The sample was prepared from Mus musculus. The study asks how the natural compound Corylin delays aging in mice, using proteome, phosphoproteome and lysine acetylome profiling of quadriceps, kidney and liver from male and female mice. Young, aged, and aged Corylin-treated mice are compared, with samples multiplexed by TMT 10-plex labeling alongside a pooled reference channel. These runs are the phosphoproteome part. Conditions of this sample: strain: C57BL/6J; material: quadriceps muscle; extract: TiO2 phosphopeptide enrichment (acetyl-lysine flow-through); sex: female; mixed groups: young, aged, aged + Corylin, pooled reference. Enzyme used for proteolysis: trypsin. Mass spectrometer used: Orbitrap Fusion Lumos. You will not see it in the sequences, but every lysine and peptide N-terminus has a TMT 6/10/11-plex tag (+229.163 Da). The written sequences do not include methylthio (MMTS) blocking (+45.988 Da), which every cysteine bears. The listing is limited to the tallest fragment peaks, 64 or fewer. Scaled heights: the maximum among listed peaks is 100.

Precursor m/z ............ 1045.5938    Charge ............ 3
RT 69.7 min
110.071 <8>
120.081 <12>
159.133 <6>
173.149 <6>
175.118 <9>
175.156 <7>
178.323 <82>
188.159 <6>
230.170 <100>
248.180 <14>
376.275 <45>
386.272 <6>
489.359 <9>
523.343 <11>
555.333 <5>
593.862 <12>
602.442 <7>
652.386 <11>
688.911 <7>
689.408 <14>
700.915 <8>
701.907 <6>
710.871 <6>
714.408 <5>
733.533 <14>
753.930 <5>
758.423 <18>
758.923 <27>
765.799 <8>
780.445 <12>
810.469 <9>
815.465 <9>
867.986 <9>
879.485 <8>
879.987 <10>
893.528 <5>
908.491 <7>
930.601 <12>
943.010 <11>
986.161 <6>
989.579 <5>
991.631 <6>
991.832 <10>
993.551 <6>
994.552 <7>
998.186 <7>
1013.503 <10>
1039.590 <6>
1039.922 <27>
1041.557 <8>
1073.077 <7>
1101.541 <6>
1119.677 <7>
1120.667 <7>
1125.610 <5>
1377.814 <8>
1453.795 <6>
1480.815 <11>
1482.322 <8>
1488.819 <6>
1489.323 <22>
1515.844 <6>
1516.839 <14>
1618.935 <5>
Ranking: {"TKLEQQVDDLEGSLEQ[Deamidated]EKK": "90%"}
Modifications: deamidation on Q16
Calculated monoisotopic mass: 3133.7530 Da
Mass error: +2.1 ppm
Matched intensity: 49%
Bond coverage: 10 of 18
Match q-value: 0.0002
Stretches of unproven order: T1-E4, V7-D8, G12-L14, Q16-E17
Interpreted peaks:
mz,ion
376.275,y1
733.533,y2
991.631,y4
1120.667,y5
1377.814,y8
689.408,y8²⁺
753.930,y9²⁺
810.469,y10²⁺
867.986,y11²⁺
930.601,b4
593.862,b6²⁺
700.915,b8²⁺
1515.844,b9
758.423,b9²⁺
879.485,b11²⁺
652.386,y7-NH3²⁺
1488.819,y9-H2O
943.010,b13-NH3²⁺
1039.590,precursor-H2O³⁺
1039.922,precursor-NH3³⁺
230.170,whole tag
758.923,b9²⁺ M+1
879.987,b11²⁺ M+1